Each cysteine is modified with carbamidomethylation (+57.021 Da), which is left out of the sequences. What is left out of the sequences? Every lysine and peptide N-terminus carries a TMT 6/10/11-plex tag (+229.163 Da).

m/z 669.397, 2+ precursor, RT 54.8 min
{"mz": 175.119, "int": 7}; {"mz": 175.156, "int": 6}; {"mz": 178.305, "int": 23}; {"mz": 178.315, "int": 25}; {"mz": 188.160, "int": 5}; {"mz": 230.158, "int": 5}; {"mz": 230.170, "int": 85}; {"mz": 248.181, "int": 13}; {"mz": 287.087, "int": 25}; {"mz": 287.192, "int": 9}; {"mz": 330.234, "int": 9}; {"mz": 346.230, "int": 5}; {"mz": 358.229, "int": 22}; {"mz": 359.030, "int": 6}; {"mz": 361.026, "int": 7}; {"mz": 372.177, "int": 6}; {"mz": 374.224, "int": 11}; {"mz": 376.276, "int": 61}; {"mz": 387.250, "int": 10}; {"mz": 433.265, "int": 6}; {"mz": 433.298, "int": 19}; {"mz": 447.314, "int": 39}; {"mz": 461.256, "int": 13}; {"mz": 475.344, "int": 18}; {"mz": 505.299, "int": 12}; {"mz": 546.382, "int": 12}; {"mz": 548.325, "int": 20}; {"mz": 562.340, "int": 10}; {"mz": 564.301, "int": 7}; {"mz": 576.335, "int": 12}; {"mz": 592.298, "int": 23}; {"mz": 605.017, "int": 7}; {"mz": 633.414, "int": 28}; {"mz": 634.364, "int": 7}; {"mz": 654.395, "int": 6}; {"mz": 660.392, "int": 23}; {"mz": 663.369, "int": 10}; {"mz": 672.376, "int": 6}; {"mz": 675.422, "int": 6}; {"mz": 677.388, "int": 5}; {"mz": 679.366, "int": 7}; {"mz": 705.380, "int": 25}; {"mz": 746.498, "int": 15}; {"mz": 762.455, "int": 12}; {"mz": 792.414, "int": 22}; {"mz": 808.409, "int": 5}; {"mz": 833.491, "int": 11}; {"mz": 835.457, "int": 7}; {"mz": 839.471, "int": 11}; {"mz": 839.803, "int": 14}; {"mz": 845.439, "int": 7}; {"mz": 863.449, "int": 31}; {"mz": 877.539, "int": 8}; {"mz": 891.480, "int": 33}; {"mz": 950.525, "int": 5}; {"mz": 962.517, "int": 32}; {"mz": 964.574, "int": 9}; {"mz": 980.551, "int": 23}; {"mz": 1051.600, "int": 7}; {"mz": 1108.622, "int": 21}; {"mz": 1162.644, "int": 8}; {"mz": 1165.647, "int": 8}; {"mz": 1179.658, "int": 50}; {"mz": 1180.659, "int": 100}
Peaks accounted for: 376.276: y1; 475.344: y2; 546.382: y3; 633.414: y4; 746.498: y5; 877.539: y6; 964.574: y7; 1051.600: y8; 287.192: b1; 374.224: b2; 461.256: b3; 592.298: b4; 705.380: b5; 792.414: b6; 863.449: b7; 962.517: b8; 845.439: b7-H2O; 346.230: a2; 433.265: a3; 564.301: a4; 677.388: a5; 835.457: a7; 660.392: p-H2O++; 230.170: cleaved tag
First choice: GSSMLSAVK [99%]
Formula: C52[13C]8H106N12[15N]2O17S | Calculated mass: 1336.7790 Da | Cleavages seen: 8 of 8 | Measured neutral mass: 1336.779 Da

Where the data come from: The analysed material came from Arabidopsis thaliana. Recorded for this sample: strain: Col-4; material: seedlings; genotype: wild type; medium: half-strength Murashige and Skoog, 1% sucrose, agar; fraction: 5. Protease for the digest: trypsin. Measured on Orbitrap Fusion Lumos (HCD).